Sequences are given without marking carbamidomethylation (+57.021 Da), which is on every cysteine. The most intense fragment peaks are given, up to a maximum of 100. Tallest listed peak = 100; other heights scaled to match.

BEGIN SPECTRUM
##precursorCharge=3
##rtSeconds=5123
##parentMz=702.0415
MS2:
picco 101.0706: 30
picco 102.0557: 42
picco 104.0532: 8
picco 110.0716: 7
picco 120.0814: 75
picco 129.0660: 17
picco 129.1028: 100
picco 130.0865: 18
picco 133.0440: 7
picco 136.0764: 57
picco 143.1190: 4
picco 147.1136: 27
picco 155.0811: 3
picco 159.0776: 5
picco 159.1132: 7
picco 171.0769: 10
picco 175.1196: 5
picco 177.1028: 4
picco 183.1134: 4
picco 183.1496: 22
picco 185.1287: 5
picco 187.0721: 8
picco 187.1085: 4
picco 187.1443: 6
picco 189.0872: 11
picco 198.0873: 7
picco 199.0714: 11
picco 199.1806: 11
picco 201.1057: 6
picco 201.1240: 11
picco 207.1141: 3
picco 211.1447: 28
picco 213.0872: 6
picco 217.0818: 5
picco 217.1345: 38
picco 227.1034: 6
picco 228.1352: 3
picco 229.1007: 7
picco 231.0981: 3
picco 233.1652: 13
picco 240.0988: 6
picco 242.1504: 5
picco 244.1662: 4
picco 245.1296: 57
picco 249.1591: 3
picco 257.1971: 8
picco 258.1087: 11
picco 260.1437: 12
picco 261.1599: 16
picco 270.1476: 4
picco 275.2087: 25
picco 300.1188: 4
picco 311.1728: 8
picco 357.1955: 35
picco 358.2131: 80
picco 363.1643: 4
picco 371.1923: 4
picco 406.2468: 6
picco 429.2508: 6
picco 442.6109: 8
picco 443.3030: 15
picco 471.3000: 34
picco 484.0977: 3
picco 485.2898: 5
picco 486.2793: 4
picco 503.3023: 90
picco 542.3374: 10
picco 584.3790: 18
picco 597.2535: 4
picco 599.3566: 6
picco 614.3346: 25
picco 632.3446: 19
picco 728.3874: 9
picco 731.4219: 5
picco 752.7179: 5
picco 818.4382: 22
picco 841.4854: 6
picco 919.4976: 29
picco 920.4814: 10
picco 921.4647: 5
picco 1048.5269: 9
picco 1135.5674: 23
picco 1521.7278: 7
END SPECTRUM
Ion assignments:
y1 +K 147.11
y2 +K 275.21
y3 +M 406.25
y4 +P 503.30
y5 +E 632.34
y6 +V 731.42
y7 +S 818.44
y8 +T 919.50
y9 +E 1048.53
y10 +S 1135.57
b2 +IP 211.14
b3 +F 358.21
b4 +L 471.30
b5 +I 584.38
b8 +AGE 841.49
y1-H2O 129.10
y1-NH3 130.09
y2-H2O 257.20
y4-H2O 485.29
y4-NH3 486.28
y5-H2O 614.33
a2 183.15
a4 443.30
internal-AG 129.07
internal-GE-CO 159.08
internal-SV-CO 159.11
internal-TS-H2O 171.08
internal-IA 185.13
internal-GE 187.07
internal-SV 187.11
internal-TS 189.09
internal-SE-H2O 199.07
internal-PM-CO 201.11
internal-ET-H2O 213.09
internal-SE 217.08
internal-PF-CO 217.13
internal-EP 227.10
internal-PM 229.10
internal-ET 231.10
internal-FL-CO 233.17
internal-EQ-H2O 240.10
internal-IAG 242.15
internal-PF 245.13
internal-EQ 258.11
internal-MK 260.14
internal-FL 261.16
internal-PMK 357.20
internal-IAGE 371.19
internal-PFLIA 542.34
internal-PFLIAG 599.36
Q immonium 101.07
E immonium 102.06
M immonium 104.05
F immonium 120.08
Interpretation: IPFLIAGEQSETSVEPMKK
Confidence: confident, 99%
Competing matches: none
Modified residues: none
Chemical formula: C94H154N22O30S
Calculated mass: 2103.0922 Da
Precursor mass error: +5.0 ppm
From protein: Microcystin LR degradation protein MlrC (HMPREF9195_01394, A0AA87NPS9)
Residues: 192-210
Order not fixed by the main ion series: I1-P2, A6-E8

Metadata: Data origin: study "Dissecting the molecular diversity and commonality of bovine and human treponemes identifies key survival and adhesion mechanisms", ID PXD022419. The sample: organism: Treponema sp. T19; material: cell pellet. The protease here was trypsin. MS used: Q Exactive.